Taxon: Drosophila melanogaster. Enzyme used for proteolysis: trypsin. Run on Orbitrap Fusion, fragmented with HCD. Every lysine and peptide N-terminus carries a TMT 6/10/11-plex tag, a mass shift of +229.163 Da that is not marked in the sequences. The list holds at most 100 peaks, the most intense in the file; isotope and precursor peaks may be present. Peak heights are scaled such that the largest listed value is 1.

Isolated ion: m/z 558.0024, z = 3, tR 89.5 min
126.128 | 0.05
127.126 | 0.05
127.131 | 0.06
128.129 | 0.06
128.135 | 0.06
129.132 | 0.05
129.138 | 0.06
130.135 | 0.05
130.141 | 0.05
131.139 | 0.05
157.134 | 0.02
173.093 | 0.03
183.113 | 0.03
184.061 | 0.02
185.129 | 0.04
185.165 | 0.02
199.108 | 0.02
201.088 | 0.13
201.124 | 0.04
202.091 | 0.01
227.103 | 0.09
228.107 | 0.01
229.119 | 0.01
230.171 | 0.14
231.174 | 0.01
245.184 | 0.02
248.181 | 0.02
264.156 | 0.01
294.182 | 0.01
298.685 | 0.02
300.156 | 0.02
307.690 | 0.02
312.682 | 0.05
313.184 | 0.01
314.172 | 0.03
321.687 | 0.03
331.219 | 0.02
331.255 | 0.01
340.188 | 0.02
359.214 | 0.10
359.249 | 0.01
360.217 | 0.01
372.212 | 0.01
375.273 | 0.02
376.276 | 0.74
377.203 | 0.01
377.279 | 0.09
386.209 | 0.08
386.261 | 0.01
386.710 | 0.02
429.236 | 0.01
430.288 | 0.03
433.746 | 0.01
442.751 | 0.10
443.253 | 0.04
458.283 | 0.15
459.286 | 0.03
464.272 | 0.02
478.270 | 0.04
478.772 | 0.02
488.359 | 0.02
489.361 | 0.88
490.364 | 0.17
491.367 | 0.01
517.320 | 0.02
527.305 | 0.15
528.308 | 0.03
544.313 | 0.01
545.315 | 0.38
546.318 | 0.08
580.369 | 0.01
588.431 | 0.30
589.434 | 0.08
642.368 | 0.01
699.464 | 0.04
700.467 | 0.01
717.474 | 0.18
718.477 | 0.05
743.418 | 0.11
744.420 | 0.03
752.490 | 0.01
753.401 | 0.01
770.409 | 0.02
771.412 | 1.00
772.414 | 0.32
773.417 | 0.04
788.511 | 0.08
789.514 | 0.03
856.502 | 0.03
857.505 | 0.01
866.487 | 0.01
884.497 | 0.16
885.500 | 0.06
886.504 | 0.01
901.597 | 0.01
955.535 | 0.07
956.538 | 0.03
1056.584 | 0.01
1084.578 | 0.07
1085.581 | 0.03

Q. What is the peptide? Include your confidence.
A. EVSPELAEVLK
Estimated probability: 0.99
Other contenders: n/a

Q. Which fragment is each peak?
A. y1 376.28 | y2 489.36 | y2^2 245.18 | y3 588.43 | y4 717.47 | y5 788.51 | y6 901.60 | b1 359.21 | b2 458.28 | b3 545.32 | b4 642.37 | b5 771.41 | b6 884.50 | b7 955.54 | b8 1084.58 | y1-17 359.25 | y4-18 699.46 | b3-18 527.31 | b5-18 753.40 | b6-18 866.49 | a1 331.22 | a2 430.29 | a3 517.32 | a5 743.42 | a6 856.50 | a8 1056.58 | int. LA-28 157.13 | int. AE-28 173.09 | int. LA 185.13 | int. PE-28 199.11 | int. AE 201.09 | int. EV-28 201.12 | int. PE 227.10 | int. EV 229.12 | int. AEV 300.16 | int. ELA 314.17 | int. PEL 340.19 | tag ion 230.17 | reporter 126.13 | reporter 127.13 | reporter 127.13 | reporter 128.13 | reporter 128.14 | reporter 129.13 | reporter 129.14 | reporter 130.14 | reporter 130.14 | reporter 131.14 | int. AE M+1 202.09 | int. PE M+1 228.11 | tag ion M+1 231.17 | b1 M+1 360.22 | y1 M+1 377.28 | b2 M+1 459.29 | y2 M+1 490.36 | y2 M+2 491.37 | b3-18 M+1 528.31 | b3 M+1 546.32 | y3 M+1 589.43 | y4-18 M+1 700.47 | y4 M+1 718.48 | a5 M+1 744.42 | b5 M+1 772.41 | b5 M+2 773.42 | y5 M+1 789.51 | a6 M+1 857.51 | b6 M+1 885.50 | b6 M+2 886.50 | b7 M+1 956.54 | b8 M+1 1085.58

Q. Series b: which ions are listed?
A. b1, b2, b3, b4, b5, b6, b7 and b8.

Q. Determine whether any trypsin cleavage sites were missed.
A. None present.